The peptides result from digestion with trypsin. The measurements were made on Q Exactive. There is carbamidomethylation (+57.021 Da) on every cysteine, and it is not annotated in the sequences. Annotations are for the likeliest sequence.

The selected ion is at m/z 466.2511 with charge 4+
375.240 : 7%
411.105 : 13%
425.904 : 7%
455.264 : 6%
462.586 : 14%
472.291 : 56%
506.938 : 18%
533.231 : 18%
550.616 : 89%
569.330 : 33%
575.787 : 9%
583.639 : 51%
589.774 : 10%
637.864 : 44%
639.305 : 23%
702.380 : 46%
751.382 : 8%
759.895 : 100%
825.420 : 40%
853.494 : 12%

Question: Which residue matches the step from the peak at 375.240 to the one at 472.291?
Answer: They sit 97.051 apart, and that matches proline (P) (residue mass 97.053).

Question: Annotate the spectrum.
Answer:
* 375.240 = y3
* 455.264 = y4-NH3
* 472.291 = y4
* 506.938 = y13^3
* 550.616 = y14^3
* 569.330 = y10^2
* 583.639 = y15^3
* 637.864 = y11^2
* 639.305 = b11^2
* 702.380 = y12^2
* 751.382 = y13-NH3^2
* 759.895 = y13^2
* 825.420 = y14^2
* 853.494 = y8

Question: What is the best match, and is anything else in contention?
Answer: IVMDEHQRPNGIPVTR
Match confidence: confident

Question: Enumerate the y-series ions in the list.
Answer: y3, y4, y8, y10, y11, y12, y13, y14 and y15.

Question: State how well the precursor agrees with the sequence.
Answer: The m/z should be 466.2480 in theory, so the error is +6.7 ppm.